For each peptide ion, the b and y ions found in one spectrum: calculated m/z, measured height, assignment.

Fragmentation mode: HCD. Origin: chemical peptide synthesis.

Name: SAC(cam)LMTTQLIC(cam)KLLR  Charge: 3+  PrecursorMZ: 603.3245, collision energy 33
159.076 290 b2
175.119 190 y1
288.203 80 y2
319.107 400 b3
345.210 30 y5^2
401.287 110 y3
401.752 50 y6^2
432.191 50 b4
458.294 60 y7^2
522.323 120 y8^2
529.382 120 y4
572.847 310 y9^2
623.371 569 y10^2
688.891 899 y11^2
689.413 999 y5
745.433 370 y12^2
802.497 500 y6
825.449 250 y13^2
915.581 400 y7
1043.639 210 y8
1144.687 210 y9
1245.735 190 y10
1376.775 80 y11

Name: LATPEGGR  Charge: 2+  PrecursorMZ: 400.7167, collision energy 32
175.119 50 y1
185.128 490 b2
232.140 20 y2
258.132 719 y5^2
286.176 80 b3
289.162 340 y3
308.656 90 y6^2
418.204 330 y4
515.257 999 y5
616.305 310 y6
687.342 180 y7

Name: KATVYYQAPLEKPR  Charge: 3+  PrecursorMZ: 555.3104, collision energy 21
370.227 999 y6^2
732.896 333 y12^2
739.446 666 y6
768.414 666 y13^2

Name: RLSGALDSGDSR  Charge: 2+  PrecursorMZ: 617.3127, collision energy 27
175.119 30 y1
262.151 999 y2
521.231 300 y5
598.367 20 b6
713.394 330 b7
964.433 10 y10
972.474 689 b10
1059.506 10 b11
1077.517 30 y11

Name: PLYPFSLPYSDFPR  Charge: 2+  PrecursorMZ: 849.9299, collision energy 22
175.119 110 y1
211.144 490 b2
272.172 30 y2
374.207 999 b3
419.240 120 y3
471.260 40 b4
618.329 70 b5
621.299 20 y5
663.330 330 y11^2
705.361 90 b6
744.862 709 y12^2
818.445 280 b7
881.415 559 y7
994.499 90 y8
1078.561 10 b9
1081.531 80 y9
1165.593 30 b10
1228.600 50 y10
1280.620 50 b11
1325.652 819 y11
1488.716 60 y12

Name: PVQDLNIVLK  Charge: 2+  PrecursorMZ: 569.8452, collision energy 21
147.113 90 y1
197.128 490 b2
260.197 110 y2
325.187 190 b3
359.265 60 y3
440.214 80 b4
471.785 110 y8^2
472.349 20 y4
521.319 70 y9^2
553.298 50 b5
586.392 70 y5
667.341 20 b6
699.476 90 y6
780.425 50 b7
814.503 250 y7
879.493 80 b8
942.562 999 y8
992.578 60 b9
1041.630 100 y9

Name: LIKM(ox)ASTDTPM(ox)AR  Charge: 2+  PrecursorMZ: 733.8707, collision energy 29
175.119 30 y1
227.175 70 b2
246.156 10 y2
355.270 80 b3
490.244 110 y4
502.306 110 b4
573.343 80 b5
591.292 220 y5
620.787 999 y11^2
660.375 30 b6
677.329 110 y12^2
706.319 70 y6
761.423 10 b7
807.367 90 y7
876.450 60 b8
894.399 190 y8
965.436 240 y9
977.497 20 b9
1112.471 220 y10
1240.566 50 y11

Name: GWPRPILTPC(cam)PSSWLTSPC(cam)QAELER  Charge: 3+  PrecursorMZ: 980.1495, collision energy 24
501.737 307 y8^2
545.253 230 y9^2
589.811 77 b10^2
652.319 77 y11^2
745.359 77 y12^2
818.409 154 b14^2
874.951 538 b15^2
880.917 230 y15^2
921.531 307 b8
925.475 307 b16^2
968.991 230 b17^2
1002.467 999 y8
1009.459 154 y17^2
1089.499 538 y9
1178.614 154 b10
1190.547 845 y10
1303.631 307 y11
1489.710 154 y12

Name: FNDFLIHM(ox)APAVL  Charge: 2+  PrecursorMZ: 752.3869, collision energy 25
132.102 90 y1
231.170 410 y2
262.119 210 b2
377.146 240 b3
399.260 490 y4
470.297 40 y5
517.742 30 b8^2
524.214 150 b4
553.260 150 b9^2
601.787 200 b10^2
617.333 30 y6
637.298 999 b5
686.840 480 b12^2
750.382 80 b6
754.392 210 y7
867.476 120 y8
887.441 60 b7
980.560 90 y9
1034.476 70 b8
1105.514 589 b9
1127.628 80 y10
1242.655 100 y11
1273.603 350 b11
1372.672 60 b12

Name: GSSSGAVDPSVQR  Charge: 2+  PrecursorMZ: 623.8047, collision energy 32
145.061 50 b2
175.119 30 y1
232.093 30 b3
303.178 40 y2
447.183 30 b6
489.278 20 y4
546.252 20 b7
586.331 999 y5
661.279 10 b8
701.358 330 y6
800.426 240 y7
871.463 110 y8
928.485 220 y9
1015.517 80 y10
1102.549 20 y11

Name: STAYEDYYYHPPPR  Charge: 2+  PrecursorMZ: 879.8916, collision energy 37
175.119 90 y1
189.087 70 b2
260.124 70 b3
272.172 90 y2
369.224 240 y3
423.187 10 b4
466.277 999 y4
546.767 10 y8^2
603.336 170 y5
667.257 20 b6
766.399 140 y6
830.320 20 b7
929.463 120 y7
1092.526 160 y8
1207.553 140 y9
1336.596 120 y10
1499.659 50 y11
1570.696 30 y12

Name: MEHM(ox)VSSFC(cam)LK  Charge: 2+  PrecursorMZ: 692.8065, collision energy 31
147.113 270 y1
260.197 200 y2
261.090 60 b2
398.149 609 b3
420.228 220 y3
545.185 220 b4
562.765 999 y9^2
567.296 100 y4
627.286 70 y10^2
644.253 150 b5
654.328 140 y5
731.285 70 b6
741.360 579 y6
818.317 20 b7
840.428 669 y7
965.386 70 b8
987.464 390 y8
1124.523 80 y9
1125.416 60 b9

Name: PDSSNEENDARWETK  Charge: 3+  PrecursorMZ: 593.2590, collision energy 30
147.113 120 y1
213.087 290 b2
248.160 300 y2
300.119 90 b3
395.714 270 y6^2
453.227 10 y7^2
501.194 20 b5
510.249 80 y8^2
563.282 50 y4
574.770 80 y9^2
608.247 40 b11^2
630.237 30 b6
639.291 90 y10^2
696.313 160 y11^2
701.287 20 b12^2
719.383 30 y5
739.829 230 y12^2
765.808 180 b13^2
783.345 899 y13^2
790.421 90 y6
816.332 50 b14^2
840.858 999 y14^2
905.448 40 y7
988.349 60 b9
1019.490 70 y8
1148.533 60 y9
1277.576 10 y10